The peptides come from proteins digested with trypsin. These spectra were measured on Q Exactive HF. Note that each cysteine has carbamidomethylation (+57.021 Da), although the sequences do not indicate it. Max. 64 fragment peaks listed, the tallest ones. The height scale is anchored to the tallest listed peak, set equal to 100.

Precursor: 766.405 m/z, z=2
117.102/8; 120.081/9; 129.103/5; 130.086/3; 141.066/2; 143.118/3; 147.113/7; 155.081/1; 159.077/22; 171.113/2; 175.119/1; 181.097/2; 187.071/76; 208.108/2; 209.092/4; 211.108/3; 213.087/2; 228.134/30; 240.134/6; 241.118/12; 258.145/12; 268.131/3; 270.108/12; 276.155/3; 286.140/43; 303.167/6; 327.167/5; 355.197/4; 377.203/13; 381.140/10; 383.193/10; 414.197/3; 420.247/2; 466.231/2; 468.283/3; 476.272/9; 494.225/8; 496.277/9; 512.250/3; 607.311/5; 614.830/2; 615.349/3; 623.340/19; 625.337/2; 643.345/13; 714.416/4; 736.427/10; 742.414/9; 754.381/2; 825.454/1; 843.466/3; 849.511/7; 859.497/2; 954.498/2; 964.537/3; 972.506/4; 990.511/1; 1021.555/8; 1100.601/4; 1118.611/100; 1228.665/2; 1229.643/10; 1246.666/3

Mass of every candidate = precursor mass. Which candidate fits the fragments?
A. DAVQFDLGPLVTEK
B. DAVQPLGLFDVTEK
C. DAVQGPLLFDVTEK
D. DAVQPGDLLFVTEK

The peptide is DAVQPGDLLFVTEK (D).

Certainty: secure, 99%
Interpreted peaks: F immonium 120.081, y1-H2O 129.103, y1-NH3 130.086, internal-AV-CO 143.118, y1 147.113, internal-PG 155.081, a2 159.077, internal-AV 171.113, b2 187.071, internal-VQ 228.134, a3 258.145, b3-H2O 268.131, internal-PGD 270.108, y2 276.155, b3 286.140, y3 377.203, internal-PGDL 383.193, b4 414.197, y4 476.272, b5-NH3 494.225, internal-PGDLL 496.277, y11-H2O²⁺ 614.830, y5 623.340, internal-PGDLLF 643.345, y6 736.427, y7 849.511, y8 964.537, y9 1021.555, y10-H2O 1100.601, y10 1118.611, y11-H2O 1228.665, y11-NH3 1229.643, y11 1246.666